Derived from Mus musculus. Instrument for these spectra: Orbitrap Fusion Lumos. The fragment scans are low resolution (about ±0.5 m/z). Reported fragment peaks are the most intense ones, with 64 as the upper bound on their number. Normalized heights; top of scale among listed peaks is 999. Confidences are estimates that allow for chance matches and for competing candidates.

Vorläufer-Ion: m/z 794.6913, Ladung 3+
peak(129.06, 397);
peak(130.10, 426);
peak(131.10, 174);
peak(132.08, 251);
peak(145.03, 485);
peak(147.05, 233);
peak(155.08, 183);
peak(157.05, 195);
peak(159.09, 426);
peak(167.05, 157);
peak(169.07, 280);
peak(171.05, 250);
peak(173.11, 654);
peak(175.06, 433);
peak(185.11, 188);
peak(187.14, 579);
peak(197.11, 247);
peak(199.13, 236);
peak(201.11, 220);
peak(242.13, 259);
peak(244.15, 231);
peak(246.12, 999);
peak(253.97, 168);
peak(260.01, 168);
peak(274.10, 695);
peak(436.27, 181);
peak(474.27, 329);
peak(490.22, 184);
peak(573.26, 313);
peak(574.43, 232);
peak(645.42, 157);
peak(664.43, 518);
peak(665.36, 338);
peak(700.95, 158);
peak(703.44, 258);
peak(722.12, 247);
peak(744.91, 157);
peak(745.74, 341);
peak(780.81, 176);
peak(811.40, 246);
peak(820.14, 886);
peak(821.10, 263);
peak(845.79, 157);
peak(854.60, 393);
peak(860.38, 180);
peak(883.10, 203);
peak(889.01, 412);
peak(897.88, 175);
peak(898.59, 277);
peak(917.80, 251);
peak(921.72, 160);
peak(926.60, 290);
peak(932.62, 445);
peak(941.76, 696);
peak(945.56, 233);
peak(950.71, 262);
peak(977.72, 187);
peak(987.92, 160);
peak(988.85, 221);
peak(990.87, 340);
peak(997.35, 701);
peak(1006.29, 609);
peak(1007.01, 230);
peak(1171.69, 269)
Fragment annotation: nothing assigned
Leading candidate: unassigned